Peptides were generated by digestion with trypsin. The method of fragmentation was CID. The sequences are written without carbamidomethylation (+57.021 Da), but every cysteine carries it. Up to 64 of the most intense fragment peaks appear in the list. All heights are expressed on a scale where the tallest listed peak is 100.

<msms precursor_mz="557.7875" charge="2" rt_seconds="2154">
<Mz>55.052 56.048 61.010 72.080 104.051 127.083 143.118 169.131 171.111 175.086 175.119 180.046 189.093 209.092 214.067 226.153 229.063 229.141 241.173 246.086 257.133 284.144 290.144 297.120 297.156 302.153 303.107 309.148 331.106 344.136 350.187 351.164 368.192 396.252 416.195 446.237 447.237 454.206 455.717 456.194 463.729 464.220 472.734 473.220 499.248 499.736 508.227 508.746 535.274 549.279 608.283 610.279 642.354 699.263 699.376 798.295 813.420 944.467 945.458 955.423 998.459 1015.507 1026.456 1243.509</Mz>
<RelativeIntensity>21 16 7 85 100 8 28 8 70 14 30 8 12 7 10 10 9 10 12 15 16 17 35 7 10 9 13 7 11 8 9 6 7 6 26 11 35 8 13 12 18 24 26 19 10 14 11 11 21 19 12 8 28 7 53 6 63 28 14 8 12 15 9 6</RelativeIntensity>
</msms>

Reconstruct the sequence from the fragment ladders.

Precursor at m/z 557.7875 and 2+, hence neutral mass 1113.560 Da.

y-ion ladder, read starting at the C-terminus, from H2O plus a proton (19.018):
y1 175.119: +156.101 = R
y2 290.144: +115.025 = D
y ion 446.237: +156.093 = a gap, perhaps R, or G + V
y ion 642.354: +196.117 = a gap, perhaps P + V
y ion 699.376: +57.022 = G
y ion 813.420: +114.044 = N
y ion 944.467: +131.047 = M
y ion 1015.507: +71.040 = A
MH+ - last y ion: 99.06 = V

Here is the b series, read from the N-terminus and starting from a proton (1.007):
b2 171.111: +170.104 = a gap, perhaps A + V, or G + L/I
b3 302.153: +131.042 = M
b4 416.195: +114.042 = N
b5 473.220: +57.025 = G

Partial sequence: VAMNG[196.117 Da][156.093 Da]DR.

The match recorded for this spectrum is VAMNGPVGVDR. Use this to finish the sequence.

The gap of 196.117 is PV, calculated 196.121.
The gap of 156.093 is GV, calculated 156.090.
The whole peptide comes to 1113.560 Da, against 1113.560 measured.

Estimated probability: 0.99
Fragment matches: 72.080 is imm V | 104.051 is imm M | 143.118 is a2+ | 171.111 is b2+ | 175.119 is y1+ | 284.144 is b3-H2O+ | 290.144 is y2+ | 302.153 is b3+ | 350.187 is y7++ | 368.192 is internal NGPV | 416.195 is b4+ | 446.237 is y4+ | 456.194 is b5-NH3+ | 463.729 is y9-H2O++ | 464.220 is y9-NH3++ | 472.734 is y9++ | 473.220 is b5+ | 499.248 is y10-H2O++ | 499.736 is y10-NH3++ | 549.279 is prec-NH3++ | 642.354 is y6+ | 699.376 is y7+ | 813.420 is y8+ | 944.467 is y9+ | 998.459 is y10-NH3+ | 1015.507 is y10+